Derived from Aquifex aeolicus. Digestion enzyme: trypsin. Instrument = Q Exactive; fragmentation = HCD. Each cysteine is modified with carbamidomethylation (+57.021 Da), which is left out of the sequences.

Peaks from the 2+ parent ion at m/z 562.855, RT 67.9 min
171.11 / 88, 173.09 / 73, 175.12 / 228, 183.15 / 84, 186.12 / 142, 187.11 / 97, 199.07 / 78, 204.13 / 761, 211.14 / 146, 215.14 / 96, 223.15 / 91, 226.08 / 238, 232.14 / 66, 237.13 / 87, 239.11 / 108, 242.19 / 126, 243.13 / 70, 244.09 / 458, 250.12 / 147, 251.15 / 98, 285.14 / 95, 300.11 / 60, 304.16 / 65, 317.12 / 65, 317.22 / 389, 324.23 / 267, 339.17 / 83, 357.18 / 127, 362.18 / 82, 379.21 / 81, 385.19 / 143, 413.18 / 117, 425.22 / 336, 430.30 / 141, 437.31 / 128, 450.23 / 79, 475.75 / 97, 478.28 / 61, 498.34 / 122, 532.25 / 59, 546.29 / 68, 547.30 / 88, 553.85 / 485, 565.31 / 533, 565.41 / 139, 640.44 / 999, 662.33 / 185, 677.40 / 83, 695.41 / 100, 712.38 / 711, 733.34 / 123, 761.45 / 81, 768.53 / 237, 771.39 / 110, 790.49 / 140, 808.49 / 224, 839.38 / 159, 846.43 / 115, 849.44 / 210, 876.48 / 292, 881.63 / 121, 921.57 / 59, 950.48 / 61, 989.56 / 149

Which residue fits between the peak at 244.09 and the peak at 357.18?
Gap 113.09: leucine or isoleucine (L/I), residue mass 113.08.

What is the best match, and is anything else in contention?
1. ENLKPIIIGK [99%]

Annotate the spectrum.
171.11 = int IG; 183.15 = int PI-CO; 186.12 = y(2)-H2O; 187.11 = y(2)-NH3; 204.13 = y(2); 211.14 = int PI; 226.08 = b(2)-H2O; 242.19 = int LK; 244.09 = b(2); 317.22 = y(3); 324.23 = int PII; 339.17 = b(3)-H2O; 357.18 = b(3); 430.30 = y(4); 437.31 = int PIII; 498.34 = y(9)²⁺; 553.85 = precursor-H2O²⁺; 640.44 = y(6); 677.40 = b(6)-H2O; 695.41 = b(6); 768.53 = y(7); 790.49 = b(7)-H2O; 808.49 = b(7); 881.63 = y(8); 921.57 = b(8)

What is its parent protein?
GTPase Era (era, O67800), residues 242 to 251.

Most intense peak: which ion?
The peak at m/z 640.44 comes from y(6), that is, the last 6 residues (PIIIGK), charge 1+.

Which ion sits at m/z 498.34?
m/z: 498.34 | Ion: y(9)²⁺ | Description: the last 9 residues (NLKPIIIGK), charge 2+

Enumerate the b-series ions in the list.
b2, b3, b6, b7 and b8.